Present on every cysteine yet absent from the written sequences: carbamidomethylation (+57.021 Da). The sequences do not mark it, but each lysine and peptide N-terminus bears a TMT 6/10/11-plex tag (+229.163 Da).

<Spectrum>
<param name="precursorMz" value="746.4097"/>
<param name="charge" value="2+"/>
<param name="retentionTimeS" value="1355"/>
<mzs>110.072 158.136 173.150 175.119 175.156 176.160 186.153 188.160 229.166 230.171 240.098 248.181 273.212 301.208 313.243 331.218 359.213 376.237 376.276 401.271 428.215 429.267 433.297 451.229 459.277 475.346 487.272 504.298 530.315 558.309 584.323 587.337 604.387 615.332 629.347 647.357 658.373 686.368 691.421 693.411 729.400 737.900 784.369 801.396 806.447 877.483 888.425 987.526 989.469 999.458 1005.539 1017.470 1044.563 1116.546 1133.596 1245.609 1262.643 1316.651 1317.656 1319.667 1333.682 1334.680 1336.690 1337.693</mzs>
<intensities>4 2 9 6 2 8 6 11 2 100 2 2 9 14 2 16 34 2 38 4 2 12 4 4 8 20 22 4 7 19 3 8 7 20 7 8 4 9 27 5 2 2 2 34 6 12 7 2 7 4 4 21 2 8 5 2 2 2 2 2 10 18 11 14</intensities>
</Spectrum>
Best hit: EQQAN[+0.9840]SEVK
Certainty: firm
Other contenders: n/a
Modifications: deamidation on N5; Molecular formula: C57[13C]8H108N14[15N]2O23; Matched intensity: 65%; Backbone bonds with an ion: 8 of 8; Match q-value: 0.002; Measured neutral mass: 1490.805 Da; Order not shown by the fragments: none
Interpreted peaks: {"whole tag": 230.17, "a1+": 331.22, "b1+": 359.21, "y1+": 376.28, "a2+": 459.28, "y2+": 475.35, "b2+": 487.27, "a3+": 587.34, "y3+": 604.39, "b3+": 615.33, "a4+": 658.37, "b4+": 686.37, "y4+": 691.42, "p-NH3++": 737.90, "b5-NH3+": 784.37, "b5+": 801.40, "y5+": 806.45, "y6+": 877.48, "b6+": 888.43, "y7-H2O+": 987.53, "a7+": 989.47, "b7-H2O+": 999.46, "y7+": 1005.54, "b7+": 1017.47, "b8+": 1116.55, "y8+": 1133.60}

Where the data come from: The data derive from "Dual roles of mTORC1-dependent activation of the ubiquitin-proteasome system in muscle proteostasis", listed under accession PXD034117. Organism: Mus musculus. Recorded for this sample: material: skeletal muscle. Proteolysis was carried out with trypsin. Source instrument: Q Exactive HF.